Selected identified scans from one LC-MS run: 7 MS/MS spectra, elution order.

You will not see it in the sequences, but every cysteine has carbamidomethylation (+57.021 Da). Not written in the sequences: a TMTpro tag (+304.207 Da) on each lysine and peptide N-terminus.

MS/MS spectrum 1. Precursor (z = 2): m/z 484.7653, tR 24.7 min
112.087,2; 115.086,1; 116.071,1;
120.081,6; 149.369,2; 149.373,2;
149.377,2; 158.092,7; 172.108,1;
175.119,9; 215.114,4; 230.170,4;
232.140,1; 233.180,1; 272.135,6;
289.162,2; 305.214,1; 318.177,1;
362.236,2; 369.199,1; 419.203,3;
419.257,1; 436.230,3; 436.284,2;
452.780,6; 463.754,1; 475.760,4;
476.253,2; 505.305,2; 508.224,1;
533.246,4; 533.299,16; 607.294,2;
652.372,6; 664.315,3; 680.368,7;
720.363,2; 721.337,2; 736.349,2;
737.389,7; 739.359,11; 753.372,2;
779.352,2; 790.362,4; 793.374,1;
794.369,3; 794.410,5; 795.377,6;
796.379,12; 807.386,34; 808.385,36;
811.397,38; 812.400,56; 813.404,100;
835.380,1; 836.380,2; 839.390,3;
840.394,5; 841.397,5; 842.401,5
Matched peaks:
533.299 → b3
175.119 → y1
158.092 → y1-NH3
680.368 → b4
737.389 → b5
652.372 → a4
272.135 → y3-NH3
120.081 → imm F
794.410 → b6
475.760 → prec-H2O²⁺
215.114 → y2-NH3
533.246 → y5-NH3
436.230 → y4
419.203 → y4-NH3
289.162 → y3
112.087 → imm R-NH3
476.253 → prec-NH3²⁺
607.294 → y6
362.236 → b1
720.363 → b5-NH3
505.305 → a3
419.257 → b2
232.140 → y2
305.214 → cleaved tag
Candidates, best first:
1) GGNFGGR, 99%
Precursor mass error: +0.0 ppm; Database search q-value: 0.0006; Observed mass: 967.516 Da; Order not shown by the fragments: none

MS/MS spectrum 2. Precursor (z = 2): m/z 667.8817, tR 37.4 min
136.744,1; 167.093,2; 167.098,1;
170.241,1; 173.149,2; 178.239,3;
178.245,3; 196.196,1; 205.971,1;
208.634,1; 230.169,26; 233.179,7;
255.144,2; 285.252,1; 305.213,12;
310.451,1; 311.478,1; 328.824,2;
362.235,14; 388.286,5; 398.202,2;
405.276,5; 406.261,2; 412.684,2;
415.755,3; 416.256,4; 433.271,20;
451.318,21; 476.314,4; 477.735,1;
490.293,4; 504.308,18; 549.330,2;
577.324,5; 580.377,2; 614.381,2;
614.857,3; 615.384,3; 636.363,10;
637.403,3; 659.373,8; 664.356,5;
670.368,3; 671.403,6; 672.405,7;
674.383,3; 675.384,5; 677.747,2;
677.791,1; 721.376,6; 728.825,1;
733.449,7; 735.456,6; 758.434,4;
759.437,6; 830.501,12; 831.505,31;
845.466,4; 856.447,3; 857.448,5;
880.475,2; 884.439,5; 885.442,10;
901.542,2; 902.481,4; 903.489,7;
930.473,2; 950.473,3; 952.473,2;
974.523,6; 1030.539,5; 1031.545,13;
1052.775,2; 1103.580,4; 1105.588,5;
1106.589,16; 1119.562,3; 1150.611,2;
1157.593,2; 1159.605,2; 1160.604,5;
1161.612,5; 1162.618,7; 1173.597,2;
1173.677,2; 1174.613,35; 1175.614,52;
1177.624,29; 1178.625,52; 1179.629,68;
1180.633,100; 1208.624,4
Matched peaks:
451.318 → y1
433.271 → b2
362.235 → b1
305.213 → cleaved tag
636.363 → a5
671.403 → y3
721.376 → b6
577.324 → b4
884.439 → b7
405.276 → a2
664.356 → b5
490.293 → b3
902.481 → y6
758.434 → y4
845.466 → y5
856.447 → a7
614.381 → y2
549.330 → a4
Candidates, best first:
1) GAGSSGYK, 90%
Precursor mass error: +0.1 ppm; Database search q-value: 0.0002; Observed mass: 1333.749 Da; Order not shown by the fragments: none
Further peaks fit a co-eluting peptide: GAAPPGQK (2+, m/z 667.41): b3 504.308, y4 733.449, y5 830.501, y6 901.542

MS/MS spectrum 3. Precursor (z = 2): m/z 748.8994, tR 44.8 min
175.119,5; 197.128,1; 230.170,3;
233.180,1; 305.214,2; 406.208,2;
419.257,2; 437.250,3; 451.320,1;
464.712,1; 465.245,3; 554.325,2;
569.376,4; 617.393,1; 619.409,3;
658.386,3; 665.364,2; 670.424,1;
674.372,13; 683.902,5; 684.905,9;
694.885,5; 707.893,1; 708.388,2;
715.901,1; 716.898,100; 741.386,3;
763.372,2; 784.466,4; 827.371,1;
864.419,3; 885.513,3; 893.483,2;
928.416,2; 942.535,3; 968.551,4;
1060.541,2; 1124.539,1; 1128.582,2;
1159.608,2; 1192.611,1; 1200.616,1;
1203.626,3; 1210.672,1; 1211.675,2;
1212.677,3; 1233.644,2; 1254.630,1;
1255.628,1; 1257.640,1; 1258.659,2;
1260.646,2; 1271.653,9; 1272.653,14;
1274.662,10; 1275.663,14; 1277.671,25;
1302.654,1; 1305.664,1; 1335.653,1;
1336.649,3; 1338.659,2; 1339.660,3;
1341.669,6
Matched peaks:
716.898 → prec-CH4SO²⁺
175.119 → y1
784.466 → y7
968.551 → y9-CH4SO
569.376 → y5
465.245 → b1
864.419 → b5-CH4SO
885.513 → y8
437.250 → a1
928.416 → b5
305.214 → cleaved tag
763.372 → b4-CH4SO
1060.541 → b7-CH4SO
1159.608 → b8-CH4SO
670.424 → y6
1124.539 → b7
827.371 → b4
Candidates, best first:
1) CM(+15.99)TNTPVVVR, 90%
Precursor mass error: +2.1 ppm; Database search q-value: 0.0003; Observed mass: 1495.784 Da; Order not shown by the fragments: P6-V7

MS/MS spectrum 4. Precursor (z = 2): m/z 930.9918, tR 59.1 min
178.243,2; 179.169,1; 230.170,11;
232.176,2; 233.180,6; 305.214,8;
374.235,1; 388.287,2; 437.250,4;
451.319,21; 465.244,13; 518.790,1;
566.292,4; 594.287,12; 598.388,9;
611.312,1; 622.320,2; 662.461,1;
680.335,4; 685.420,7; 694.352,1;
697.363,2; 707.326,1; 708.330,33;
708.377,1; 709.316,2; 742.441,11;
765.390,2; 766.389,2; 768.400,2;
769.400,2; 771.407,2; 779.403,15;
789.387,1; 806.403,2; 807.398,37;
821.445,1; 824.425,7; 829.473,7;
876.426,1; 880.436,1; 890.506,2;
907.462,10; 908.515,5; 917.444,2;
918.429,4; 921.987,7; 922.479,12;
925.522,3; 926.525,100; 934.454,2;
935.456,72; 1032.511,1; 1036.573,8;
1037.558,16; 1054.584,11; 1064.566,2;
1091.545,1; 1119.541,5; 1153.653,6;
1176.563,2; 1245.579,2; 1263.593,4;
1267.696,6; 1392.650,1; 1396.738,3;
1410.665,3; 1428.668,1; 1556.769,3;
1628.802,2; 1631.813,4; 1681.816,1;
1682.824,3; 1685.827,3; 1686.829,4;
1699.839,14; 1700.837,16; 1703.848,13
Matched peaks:
926.525 → y6
935.456 → b5
807.398 → b4
708.330 → b3
451.319 → y1
1037.558 → y7-NH3
779.403 → a4
465.244 → b1
922.479 → prec-NH3²⁺
594.287 → b2
742.441 → y4
1054.584 → y7
907.462 → a5
598.388 → y2
305.214 → cleaved tag
1036.573 → y7-H2O
921.987 → prec-H2O²⁺
685.420 → y3
829.473 → y5
1153.653 → y8
1267.696 → y9
1119.541 → b7
908.515 → y6-H2O
1263.593 → b9
680.335 → a3
437.250 → a1
918.429 → b5-NH3
566.292 → a2
1410.665 → b10
1396.738 → y10
1176.563 → b8
1245.579 → b9-H2O
917.444 → b5-H2O
518.790 → y7-H2O²⁺
789.387 → b4-H2O
1091.545 → a7
1392.650 → b10-H2O
1032.511 → b6
Candidates, best first:
1) CENVQPSGSFK, 99%
Precursor mass error: -0.3 ppm; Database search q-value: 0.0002; Observed mass: 1859.969 Da; Order not shown by the fragments: none

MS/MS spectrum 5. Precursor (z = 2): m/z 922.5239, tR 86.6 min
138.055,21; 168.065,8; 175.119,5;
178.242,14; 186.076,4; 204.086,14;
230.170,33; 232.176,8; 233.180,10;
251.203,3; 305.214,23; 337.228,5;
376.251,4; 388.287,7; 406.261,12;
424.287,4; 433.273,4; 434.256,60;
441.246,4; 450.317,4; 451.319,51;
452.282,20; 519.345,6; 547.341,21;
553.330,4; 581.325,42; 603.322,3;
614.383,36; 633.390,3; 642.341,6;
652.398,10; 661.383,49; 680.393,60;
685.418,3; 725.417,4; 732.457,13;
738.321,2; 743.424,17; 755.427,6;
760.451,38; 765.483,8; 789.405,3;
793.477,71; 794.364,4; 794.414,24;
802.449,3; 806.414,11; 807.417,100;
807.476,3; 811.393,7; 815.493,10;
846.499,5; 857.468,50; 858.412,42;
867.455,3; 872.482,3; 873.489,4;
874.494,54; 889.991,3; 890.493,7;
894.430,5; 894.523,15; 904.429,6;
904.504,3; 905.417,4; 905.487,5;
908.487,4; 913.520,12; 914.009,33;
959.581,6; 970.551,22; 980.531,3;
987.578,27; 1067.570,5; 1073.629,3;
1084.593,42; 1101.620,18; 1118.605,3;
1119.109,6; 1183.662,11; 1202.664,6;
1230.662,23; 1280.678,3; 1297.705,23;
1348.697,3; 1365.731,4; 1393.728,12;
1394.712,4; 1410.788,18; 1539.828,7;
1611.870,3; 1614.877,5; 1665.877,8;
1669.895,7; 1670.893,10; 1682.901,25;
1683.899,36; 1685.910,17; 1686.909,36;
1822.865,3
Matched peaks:
434.256 → b1
874.494 → b5
451.319 → y1
857.468 → y4
661.383 → b3
1084.593 → y6
760.451 → b4
614.383 → y2
914.009 → prec-NH3²⁺
987.578 → b6
305.214 → cleaved tag
1230.662 → b8
1297.705 → y8
970.551 → y5
547.341 → b2
1410.788 → y9
1101.620 → b7
743.424 → y3
732.457 → a4
406.261 → a1
1393.728 → b9
913.520 → prec-H2O²⁺
1183.662 → y7
519.345 → a2
959.581 → a6
1202.664 → a8
1067.570 → y6-NH3
846.499 → a5
1365.731 → a9
441.246 → INVN internal
725.417 → y3-H2O
1280.678 → y8-NH3
1073.629 → a7
633.390 → a3
Candidates, best first:
1) EINVNINEYK, 99%
Precursor mass error: -0.2 ppm; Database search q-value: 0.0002; Observed mass: 1843.033 Da; Order not shown by the fragments: none

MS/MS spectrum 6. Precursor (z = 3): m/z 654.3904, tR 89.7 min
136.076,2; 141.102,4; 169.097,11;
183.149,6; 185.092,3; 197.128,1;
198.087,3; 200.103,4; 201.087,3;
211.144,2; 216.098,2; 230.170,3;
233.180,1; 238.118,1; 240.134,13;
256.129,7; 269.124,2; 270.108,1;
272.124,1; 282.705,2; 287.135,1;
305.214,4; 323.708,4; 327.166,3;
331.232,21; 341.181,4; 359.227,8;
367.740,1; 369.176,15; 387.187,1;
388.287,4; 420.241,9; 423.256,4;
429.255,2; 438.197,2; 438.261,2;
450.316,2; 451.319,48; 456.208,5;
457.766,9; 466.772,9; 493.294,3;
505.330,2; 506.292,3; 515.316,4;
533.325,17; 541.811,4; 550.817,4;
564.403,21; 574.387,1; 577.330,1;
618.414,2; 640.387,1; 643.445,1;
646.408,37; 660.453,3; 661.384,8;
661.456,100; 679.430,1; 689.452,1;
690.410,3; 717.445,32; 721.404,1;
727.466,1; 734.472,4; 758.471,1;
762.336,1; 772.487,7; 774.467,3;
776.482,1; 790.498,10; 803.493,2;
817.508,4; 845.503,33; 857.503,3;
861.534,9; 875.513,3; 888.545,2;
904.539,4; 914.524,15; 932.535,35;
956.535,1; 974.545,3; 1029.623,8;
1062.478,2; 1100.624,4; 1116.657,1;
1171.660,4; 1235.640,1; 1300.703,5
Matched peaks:
661.456 → y3
451.319 → y1
646.408 → b3
932.535 → b6
845.503 → b5
717.445 → b4
564.403 → y2
331.232 → y3²⁺
533.325 → b2
369.176 → PAAE internal
914.524 → b6-H2O
240.134 → PAA internal
169.097 → PA internal
790.498 → y4
420.241 → b1
861.534 → y5
1029.623 → y7
256.129 → SPA internal
772.487 → y4-H2O
183.149 → PL-CO internal
1300.703 → b10
515.316 → y7²⁺
817.508 → a5
904.539 → a6
200.103 → AQ internal
141.102 → PA-CO internal
1100.624 → b8
305.214 → cleaved tag
1171.660 → b9
327.166 → SPAA internal
201.087 → AE internal
198.087 → QS-H2O internal
185.092 → SP internal
211.144 → PL internal
618.414 → a3
505.330 → a2
269.124 → AQS-H2O internal
216.098 → QS internal
282.705 → y2²⁺
238.118 → SPA-H2O internal
287.135 → AQS internal
272.124 → AAE internal
643.445 → y3-H2O
1116.657 → y8
689.452 → a4
Candidates, best first:
1) DILAQSPAAEPLK, 99%
Precursor mass error: +0.2 ppm; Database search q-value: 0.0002; Observed mass: 1960.149 Da; Order not shown by the fragments: P7-A8

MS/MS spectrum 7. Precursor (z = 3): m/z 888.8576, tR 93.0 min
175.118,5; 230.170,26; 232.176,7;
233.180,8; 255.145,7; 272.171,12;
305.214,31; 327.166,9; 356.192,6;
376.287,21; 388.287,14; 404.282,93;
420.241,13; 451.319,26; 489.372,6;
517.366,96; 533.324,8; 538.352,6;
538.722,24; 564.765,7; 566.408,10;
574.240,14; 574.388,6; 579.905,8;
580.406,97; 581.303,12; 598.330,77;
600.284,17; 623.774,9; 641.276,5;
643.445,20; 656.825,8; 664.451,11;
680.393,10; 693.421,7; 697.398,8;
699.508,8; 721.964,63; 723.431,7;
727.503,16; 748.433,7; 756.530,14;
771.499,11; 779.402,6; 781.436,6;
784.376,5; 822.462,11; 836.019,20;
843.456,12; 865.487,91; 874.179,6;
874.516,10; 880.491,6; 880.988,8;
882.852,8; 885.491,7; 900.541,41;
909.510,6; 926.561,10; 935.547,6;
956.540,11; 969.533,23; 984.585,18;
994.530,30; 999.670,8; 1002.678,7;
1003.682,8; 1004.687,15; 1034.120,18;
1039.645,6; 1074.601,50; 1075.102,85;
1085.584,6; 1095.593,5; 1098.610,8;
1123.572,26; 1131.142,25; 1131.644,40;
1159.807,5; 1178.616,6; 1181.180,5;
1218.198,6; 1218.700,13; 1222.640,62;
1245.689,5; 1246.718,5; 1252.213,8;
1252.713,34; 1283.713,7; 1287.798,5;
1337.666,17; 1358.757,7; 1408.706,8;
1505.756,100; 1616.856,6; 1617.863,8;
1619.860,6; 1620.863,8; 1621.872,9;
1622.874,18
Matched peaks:
1505.756 → y14
580.406 → b5²⁺
517.366 → b2
404.282 → b1
865.487 → y8
1075.102 → y17²⁺ isotope
598.330 → y5
721.964 → b8²⁺
1222.640 → y11
1074.601 → y17²⁺
900.541 → b11²⁺
1131.644 → y18²⁺ isotope
305.214 → cleaved tag
994.530 → y9
1123.572 → y10
1131.142 → y18²⁺
969.533 → y15²⁺
376.287 → a1
836.019 → b10²⁺
643.445 → PIK internal
1034.120 → b14²⁺
984.585 → b13²⁺
1337.666 → y12
727.503 → b4
756.530 → LPIK internal
272.171 → y2
581.303 → y5-NH3
664.451 → b7²⁺
771.499 → b9²⁺
926.561 → PIKPAD internal
327.166 → PQT internal
697.398 → y6
882.852 → prec-H2O³⁺
699.508 → a4
1408.706 → y13
255.145 → y2-NH3
356.192 → y3-NH3
489.372 → a2
175.118 → y1
1159.807 → b5
641.276 → PADVEE internal
Candidates, best first:
1) VLPIKPADVEEPAVPQTPR, 99%
Precursor mass error: +0.1 ppm; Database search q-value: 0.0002; Observed mass: 2663.551 Da; Order not shown by the fragments: P3-I4, P12-A13, P15-T17

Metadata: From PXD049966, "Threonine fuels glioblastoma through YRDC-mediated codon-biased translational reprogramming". Sampled organism(s): Homo sapiens. Sample details: strain: GSC456; material: glioblastoma stem cells; health: glioblastoma; fraction: 04. The digest was prepared with trypsin. Precursors were fragmented using HCD; instrument: Orbitrap Fusion Lumos.